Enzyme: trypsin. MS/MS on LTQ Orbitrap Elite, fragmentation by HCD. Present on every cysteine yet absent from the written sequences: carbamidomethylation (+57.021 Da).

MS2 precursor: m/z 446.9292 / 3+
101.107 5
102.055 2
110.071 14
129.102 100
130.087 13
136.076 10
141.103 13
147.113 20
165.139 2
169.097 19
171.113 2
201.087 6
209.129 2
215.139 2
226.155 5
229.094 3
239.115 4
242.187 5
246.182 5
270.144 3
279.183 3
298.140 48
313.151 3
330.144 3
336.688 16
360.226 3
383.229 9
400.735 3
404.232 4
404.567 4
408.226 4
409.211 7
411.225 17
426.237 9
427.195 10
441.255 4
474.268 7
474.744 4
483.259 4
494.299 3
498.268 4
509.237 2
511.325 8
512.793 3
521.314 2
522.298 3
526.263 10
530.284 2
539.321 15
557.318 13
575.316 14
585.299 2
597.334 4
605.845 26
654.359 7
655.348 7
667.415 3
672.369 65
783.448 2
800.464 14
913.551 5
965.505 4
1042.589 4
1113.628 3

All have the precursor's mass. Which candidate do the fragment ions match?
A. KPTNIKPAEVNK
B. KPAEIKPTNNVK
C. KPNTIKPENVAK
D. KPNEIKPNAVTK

Best fit: B

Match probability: 99%
Assigned peaks: y1-H2O (129.102); y6 (672.369); int. PAE (298.140); y11^2 (605.845); y1 (147.113); int. PA (169.097); int. PAEI (411.225); y6^2 (336.688); b5 (539.321); y7 (800.464); y5 (575.316); int. PA-CO (141.103); y1-NH3 (130.087); y10^2 (557.318); int. PTNN (427.195); int. PTNNV (526.263); b4 (426.237); a5 (511.325); y6-NH3 (655.348); y6-H2O (654.359); b4-NH3 (409.211); y4 (474.268); int. AE (201.087); y8 (913.551); int. IK (242.187); a1 (101.107); y2 (246.182); b2 (226.155); y11^3+i (404.567); y11-NH3^2 (597.334); y9 (1042.589); p-NH3^3 (441.255); b4-H2O (408.226); y11^3 (404.232); b5-NH3 (522.298); y7^2 (400.735); y3 (360.226); int. TNN (330.144); int. NN (229.094); b3-H2O (279.183); int. PTN (313.151); y10 (1113.628); y9-H2O^2 (512.793); b6 (667.415); immonium E (102.055); b2-NH3 (209.129); b5-H2O (521.314)